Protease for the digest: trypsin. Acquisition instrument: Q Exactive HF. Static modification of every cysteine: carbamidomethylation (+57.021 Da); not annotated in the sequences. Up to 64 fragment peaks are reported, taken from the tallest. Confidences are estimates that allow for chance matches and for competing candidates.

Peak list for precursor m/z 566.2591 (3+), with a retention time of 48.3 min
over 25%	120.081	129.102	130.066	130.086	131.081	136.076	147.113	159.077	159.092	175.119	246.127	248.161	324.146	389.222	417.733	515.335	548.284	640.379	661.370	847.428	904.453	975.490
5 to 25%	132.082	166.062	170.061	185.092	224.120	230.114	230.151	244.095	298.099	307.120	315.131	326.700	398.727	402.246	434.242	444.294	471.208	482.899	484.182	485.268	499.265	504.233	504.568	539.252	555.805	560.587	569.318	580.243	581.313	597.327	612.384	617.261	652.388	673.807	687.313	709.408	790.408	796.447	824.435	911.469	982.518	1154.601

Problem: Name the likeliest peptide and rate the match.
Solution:
1) WHCIEM[Oxidation]DKFWTK, probability 99%

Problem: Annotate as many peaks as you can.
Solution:
  120.08 imm F
  129.10 y1-H2O
  130.09 y1-NH3
  147.11 y1
  159.09 imm W
  230.15 y2-H2O
  248.16 y2
  324.15 b2
  434.24 y3
  484.18 b3
  504.23 y11+++
  504.57 y11+++ isotope
  560.59 precursor-NH3+++
  581.31 y4
  687.31 y10++
  709.41 y5
  824.44 y6